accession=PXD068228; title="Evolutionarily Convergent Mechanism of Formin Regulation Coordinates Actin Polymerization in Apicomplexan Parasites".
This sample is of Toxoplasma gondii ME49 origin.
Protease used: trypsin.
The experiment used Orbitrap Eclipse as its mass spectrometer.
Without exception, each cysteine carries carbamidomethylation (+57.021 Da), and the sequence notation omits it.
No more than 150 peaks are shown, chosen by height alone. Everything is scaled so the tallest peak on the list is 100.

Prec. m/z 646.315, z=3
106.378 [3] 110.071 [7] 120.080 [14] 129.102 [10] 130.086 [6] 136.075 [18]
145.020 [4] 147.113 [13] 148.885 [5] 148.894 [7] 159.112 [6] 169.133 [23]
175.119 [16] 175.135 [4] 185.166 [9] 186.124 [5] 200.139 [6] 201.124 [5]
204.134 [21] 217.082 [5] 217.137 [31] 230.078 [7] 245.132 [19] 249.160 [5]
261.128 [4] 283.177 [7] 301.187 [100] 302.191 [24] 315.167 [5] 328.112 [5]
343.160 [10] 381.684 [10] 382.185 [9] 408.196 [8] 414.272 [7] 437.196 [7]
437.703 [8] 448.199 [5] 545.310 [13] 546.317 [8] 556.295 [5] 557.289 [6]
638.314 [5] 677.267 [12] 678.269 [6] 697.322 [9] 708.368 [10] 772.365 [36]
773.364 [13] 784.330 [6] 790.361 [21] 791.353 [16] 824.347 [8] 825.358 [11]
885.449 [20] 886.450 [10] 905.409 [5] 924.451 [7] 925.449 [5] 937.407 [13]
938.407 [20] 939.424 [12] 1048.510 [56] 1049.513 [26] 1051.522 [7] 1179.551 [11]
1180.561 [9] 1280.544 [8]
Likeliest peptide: FYHNDLM[Oxidation]LDNIMIPGK (85%); alternatively FYHNDLMLDNIM[Oxidation]IPGK (10%)
Modifications: oxidation on M7
Chemical formula: C87H133N21O25S2
Calculated monoisotopic mass: 1935.9223 Da
Cleavages seen: 8 of 15
Protein match: Uncharacterized protein (TGME49_217510, S8G8Y2)
Location: 275-290
Observed mass: 1935.923 Da
Marked peaks under the best match: imm H = 110.071 | imm F = 120.080 | y1-H2O = 129.102 | y1-NH3 = 130.086 | imm Y = 136.075 | y1 = 147.113 | y2-H2O = 186.124 | y2 = 204.134 | y3-H2O = 283.177 | y3 = 301.187 | y3+i = 302.191 | int(NDL) = 343.160 | y4 = 414.272 | b3 = 448.199 | y5 = 545.310 | y5+i = 546.317 | b5 = 677.267 | b5+i = 678.269 | b6 = 790.361